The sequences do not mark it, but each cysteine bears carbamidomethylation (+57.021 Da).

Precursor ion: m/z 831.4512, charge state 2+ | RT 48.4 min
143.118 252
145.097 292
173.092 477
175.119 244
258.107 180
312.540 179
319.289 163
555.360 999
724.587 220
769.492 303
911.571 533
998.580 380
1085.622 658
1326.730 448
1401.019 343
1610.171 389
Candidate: TAVGTM[Oxidation]SSAATLPVALR - 90%
Modified residues: oxidation on M6; Elemental formula: C70H124N20O24S; Precursor error: +3.6 ppm; Explained intensity: 65%; Backbone bonds with an ion: 6 of 16; From protein: Dicarboxylate/amino acid:cation symporter (HMPREF9195_02032, A0AA87NQA9); Cleavage: one end was not made by the enzyme; Order not fixed by the main ion series: T1-A2, V3-M6, T11-L12, P13-L16
Assignments: {"y_1 +R": 175.119, "y_5": 555.360, "y_7 +TL": 769.492, "y_9 +AA": 911.571, "y_11 +SS": 1085.622, "b_2 +TA": 173.092, "y_14-64": 1326.730, "a_2": 145.097}

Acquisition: Recorded for this sample: material: cell pellet. The proteins were cleaved with trypsin. Measurements were performed with Q Exactive as the instrument.